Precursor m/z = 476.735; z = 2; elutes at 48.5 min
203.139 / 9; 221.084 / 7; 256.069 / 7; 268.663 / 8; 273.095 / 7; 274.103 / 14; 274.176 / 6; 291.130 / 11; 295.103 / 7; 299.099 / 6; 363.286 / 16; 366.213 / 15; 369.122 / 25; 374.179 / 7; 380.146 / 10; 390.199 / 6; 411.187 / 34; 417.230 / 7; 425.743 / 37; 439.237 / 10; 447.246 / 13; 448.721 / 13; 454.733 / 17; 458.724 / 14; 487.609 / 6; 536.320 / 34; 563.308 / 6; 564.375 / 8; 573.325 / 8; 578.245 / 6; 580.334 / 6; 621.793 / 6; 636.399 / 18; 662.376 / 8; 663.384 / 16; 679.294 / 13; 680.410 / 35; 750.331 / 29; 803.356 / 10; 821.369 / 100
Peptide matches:
- TYDPTTAAI	almost certain
Modified residues: none | Elemental formula: C42H65N9O16 | Matched intensity: 31% | Backbone bonds with an ion: 5 of 8 | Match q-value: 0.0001 | Taxon: Homo sapiens | Neutral mass: 951.455 Da
Fragment ions:
  203.139 y2
  274.176 y3
  573.325 y6
  380.146 b3
  578.245 b5
  679.294 b6
  750.331 b7
  821.369 b8
  803.356 b8-H2O

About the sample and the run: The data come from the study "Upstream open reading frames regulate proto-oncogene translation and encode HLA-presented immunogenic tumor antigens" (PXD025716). This sample is of Homo sapiens origin. No protease was added before measurement. Tandem mass spectra were obtained by CID.